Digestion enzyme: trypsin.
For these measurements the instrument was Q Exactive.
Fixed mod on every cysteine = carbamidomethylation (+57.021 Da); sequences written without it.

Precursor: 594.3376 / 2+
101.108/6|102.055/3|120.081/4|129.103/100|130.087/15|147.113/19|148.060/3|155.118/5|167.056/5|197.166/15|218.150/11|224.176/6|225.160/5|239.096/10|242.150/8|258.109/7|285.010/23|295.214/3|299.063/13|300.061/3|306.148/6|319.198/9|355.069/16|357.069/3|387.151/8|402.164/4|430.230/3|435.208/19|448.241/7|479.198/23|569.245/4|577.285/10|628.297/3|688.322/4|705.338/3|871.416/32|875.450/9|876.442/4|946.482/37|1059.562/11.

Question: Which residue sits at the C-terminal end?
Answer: Lysine (K).

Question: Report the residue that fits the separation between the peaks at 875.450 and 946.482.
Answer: Between the peaks lies a gap of 71.032, matching alanine (A), for which the residue mass is 71.037.

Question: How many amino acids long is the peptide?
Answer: A total of 11 residues.

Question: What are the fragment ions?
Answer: 129.103 = y1-H2O; 946.482 = y9; 147.113 = y1; 130.087 = y1-NH3; 218.150 = y2; 1059.562 = y10; 577.285 = y5; 875.450 = y8; 319.198 = y3; 242.150 = internal LAG; 387.151 = internal QEE; 448.241 = y4; 101.108 = a1; 224.176 = b2-H2O; 225.160 = b2-NH3; 688.322 = y6-NH3; 102.055 = imm. E; 295.214 = b3-H2O; 705.338 = y6; 430.230 = y4-H2O

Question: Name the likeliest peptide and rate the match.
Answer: KLAGIQEETAK [0.99]

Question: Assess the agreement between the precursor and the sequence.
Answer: A theoretical m/z of 594.3352 puts the error at +4.1 ppm.

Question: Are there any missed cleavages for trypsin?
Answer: 1 skipped, after K1.

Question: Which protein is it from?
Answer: Antigen TyF1 (FUT82_14230, A0A0B7GSH7, Treponema phagedenis), residues 75 to 85.

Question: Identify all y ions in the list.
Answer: y1, y2, y3, y4, y5, y6, y8, y9 and y10.